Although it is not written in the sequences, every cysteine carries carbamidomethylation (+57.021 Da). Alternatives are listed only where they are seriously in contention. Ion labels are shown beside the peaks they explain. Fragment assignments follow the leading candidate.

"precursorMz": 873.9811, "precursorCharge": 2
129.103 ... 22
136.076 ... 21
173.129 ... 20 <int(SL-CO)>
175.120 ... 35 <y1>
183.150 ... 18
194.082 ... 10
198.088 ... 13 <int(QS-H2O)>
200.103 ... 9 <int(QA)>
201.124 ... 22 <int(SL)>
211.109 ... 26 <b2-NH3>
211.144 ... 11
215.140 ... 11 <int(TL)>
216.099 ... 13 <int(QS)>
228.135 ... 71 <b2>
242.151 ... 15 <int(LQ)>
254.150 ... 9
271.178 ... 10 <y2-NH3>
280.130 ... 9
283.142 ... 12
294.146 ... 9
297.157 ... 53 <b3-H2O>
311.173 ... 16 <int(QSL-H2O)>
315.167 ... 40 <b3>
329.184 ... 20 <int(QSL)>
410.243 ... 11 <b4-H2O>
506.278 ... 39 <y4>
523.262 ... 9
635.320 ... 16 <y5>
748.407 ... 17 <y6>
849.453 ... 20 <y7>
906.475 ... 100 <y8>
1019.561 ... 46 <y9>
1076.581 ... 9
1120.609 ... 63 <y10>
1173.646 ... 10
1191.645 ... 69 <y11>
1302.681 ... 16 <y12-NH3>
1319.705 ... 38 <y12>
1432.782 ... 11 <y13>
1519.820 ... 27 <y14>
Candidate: VQSLQATLGTLESMLR
Est. probability: 99%
Close rivals: -
Mods: none
Chemical formula: C74H131N21O25S
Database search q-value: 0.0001
From protein: Cytoskeleton associated protein 4 (CKAP4, A0A286XJA8)
Organism: Cavia porcellus
Observed mass: 1745.948 Da
Residues the ladder does not order: V1-Q2, S13-L15

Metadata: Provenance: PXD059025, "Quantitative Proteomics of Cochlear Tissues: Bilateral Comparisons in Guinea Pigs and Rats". Species listed for the study: Rattus norvegicus and Cavia porcellus. The sample was digested using trypsin. The instrument in this experiment was Q Exactive; ions were fragmented by HCD.